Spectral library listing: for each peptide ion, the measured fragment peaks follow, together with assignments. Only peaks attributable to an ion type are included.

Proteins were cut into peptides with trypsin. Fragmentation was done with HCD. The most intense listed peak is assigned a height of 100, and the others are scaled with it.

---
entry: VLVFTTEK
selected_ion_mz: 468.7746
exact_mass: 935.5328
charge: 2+
mz: [102.055, 120.081, 129.102, 130.086, 147.113, 185.165, 213.160, 219.150, 247.144, 258.145, 276.156, 330.183, 348.193, 377.203, 478.251, 607.312, 625.321, 724.389, 837.471]
int: [20, 22, 22, 10, 15, 100, 47, 15, 12, 10, 8, 6, 6, 24, 27, 8, 39, 63, 18]
ann: ["imm. E", "imm. F", "y1-H2O", "y1-NH3", "y1", "a2", "b2", "int. VF-CO", "int. VF", "y2-H2O", "y2", "int. VFT-H2O", "int. VFT", "y3", "y4", "y5-H2O", "y5", "y6", "y7"]
Certainty: 0.99

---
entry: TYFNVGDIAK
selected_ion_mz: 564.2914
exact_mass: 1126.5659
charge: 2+
mz: [120.081, 129.102, 130.086, 136.076, 147.113, 186.124, 200.139, 201.124, 214.119, 218.150, 234.124, 237.123, 262.119, 265.118, 272.124, 286.140, 331.234, 357.177, 361.187, 386.167, 412.187, 446.262, 503.283, 602.351, 699.368, 716.394, 846.436, 863.463, 1026.528]
int: [21, 5, 3, 23, 6, 3, 2, 2, 3, 9, 1, 100, 11, 14, 3, 3, 7, 2, 2, 5, 1, 3, 15, 11, 5, 16, 2, 30, 1]
ann: ["imm. F", "y1-H2O", "y1-NH3", "imm. Y", "y1", "int. NV-CO", "y2-H2O", "y2-NH3", "int. NV", "y2", "int. FN-CO", "a2", "int. FN", "b2", "int. VGD", "int. GDI", "y3", "int. GDIA", "int. FNV", "int. NVGD", "b3", "y4", "y5", "y6", "y7-NH3", "y7", "y8-NH3", "y8", "y9"]
Certainty: 0.99